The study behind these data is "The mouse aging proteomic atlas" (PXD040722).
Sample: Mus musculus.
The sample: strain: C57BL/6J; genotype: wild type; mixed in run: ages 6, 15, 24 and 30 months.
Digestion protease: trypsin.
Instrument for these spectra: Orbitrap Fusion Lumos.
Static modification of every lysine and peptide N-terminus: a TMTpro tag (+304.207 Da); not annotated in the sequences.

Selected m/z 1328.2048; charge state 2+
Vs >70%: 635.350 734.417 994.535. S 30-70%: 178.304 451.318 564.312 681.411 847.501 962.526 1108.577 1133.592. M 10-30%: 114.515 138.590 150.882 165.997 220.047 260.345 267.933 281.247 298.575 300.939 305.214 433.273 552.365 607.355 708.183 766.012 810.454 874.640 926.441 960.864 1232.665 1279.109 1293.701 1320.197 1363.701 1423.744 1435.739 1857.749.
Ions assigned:
* 305.214 = tag ion
* 433.273 = b2
* 451.318 = y1
* 552.365 = y2
* 564.312 = b3
* 607.355 = a4
* 635.350 = b4
* 681.411 = y3
* 734.417 = b5
* 810.454 = y4
* 847.501 = b6
* 962.526 = b7
* 994.535 = y6
* 1108.577 = y7
* 1133.592 = b9
* 1232.665 = b10
* 1363.701 = b11
* 1423.744 = y10
Leading candidate: GAMAVIDGNVMAINPSEETK 99%
Calculated mass: 2654.3905 Da
Explained intensity: 67%
Bonds covered: 15 of 19
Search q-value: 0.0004
Observed mass: 2654.395 Da
Order taken from the database: G1-A2, G8-N9, A12-I13, P15-S16